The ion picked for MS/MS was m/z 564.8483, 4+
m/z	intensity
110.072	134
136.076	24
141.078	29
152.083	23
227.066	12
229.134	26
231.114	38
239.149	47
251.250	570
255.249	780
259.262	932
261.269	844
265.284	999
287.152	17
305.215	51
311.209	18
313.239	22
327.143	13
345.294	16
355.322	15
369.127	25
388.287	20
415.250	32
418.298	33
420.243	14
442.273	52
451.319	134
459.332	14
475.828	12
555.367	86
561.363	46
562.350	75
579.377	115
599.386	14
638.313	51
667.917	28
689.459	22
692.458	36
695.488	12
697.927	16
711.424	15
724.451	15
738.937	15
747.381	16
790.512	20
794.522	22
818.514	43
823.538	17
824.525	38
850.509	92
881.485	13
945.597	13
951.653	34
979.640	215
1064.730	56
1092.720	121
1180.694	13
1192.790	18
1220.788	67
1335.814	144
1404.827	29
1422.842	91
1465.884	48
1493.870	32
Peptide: [TMTpro]-LK[TMTpro]ELQDSAAIQK[TMTpro]
ID confidence: 99%
Other possibilities: none
Formula: C82[13C]21H177N19[15N]6O29 | Calculated mass: 2255.3671 Da | Precursor mass error: -1.3 ppm | Explained intensity: 20% | Neutral mass: 2255.364 Da | Stretches of unproven order: K2-E3
Fragment assignments:
110.072	134	unassigned
136.076	24	unassigned
141.078	29	unassigned
152.083	23	unassigned
227.066	12	unassigned
229.134	26	unassigned
231.114	38	unassigned
239.149	47	unassigned
251.250	570	unassigned
255.249	780	unassigned
259.262	932	unassigned
261.269	844	unassigned
265.284	999	unassigned
287.152	17	unassigned
305.215	51	tag ion
311.209	18	unassigned
313.239	22	unassigned
327.143	13	unassigned
345.294	16	unassigned
355.322	15	unassigned
369.127	25	unassigned
388.287	20	unassigned
415.250	32	unassigned
418.298	33	b1
420.243	14	unassigned
442.273	52	unassigned
451.319	134	y1
459.332	14	unassigned
475.828	12	unassigned
555.367	86	unassigned
561.363	46	y2-H2O
562.350	75	y2-NH3
579.377	115	y2
599.386	14	unassigned
638.313	51	unassigned
667.917	28	unassigned
689.459	22	unassigned
692.458	36	y3
695.488	12	unassigned
697.927	16	unassigned
711.424	15	unassigned
724.451	15	unassigned
738.937	15	b8-NH3++
747.381	16	unassigned
790.512	20	unassigned
794.522	22	unassigned
818.514	43	unassigned
823.538	17	unassigned
824.525	38	unassigned
850.509	92	unassigned
881.485	13	unassigned
945.597	13	unassigned
951.653	34	a3
979.640	215	b3
1064.730	56	a4
1092.720	121	b4
1180.694	13	unassigned
1192.790	18	a5
1220.788	67	b5
1335.814	144	b6
1404.827	29	b7-H2O
1422.842	91	b7
1465.884	48	a8
1493.870	32	b8

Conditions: Sampled organism(s): Cricetulus griseus. Conditions of this sample: run type: fraction series; strain: CHO-K1 GS; material: cells; extract: tryptic peptides, high pH reversed-phase fraction; fraction: fraction 3. Digestion: trypsin. Spectra were acquired on timsTOF Pro.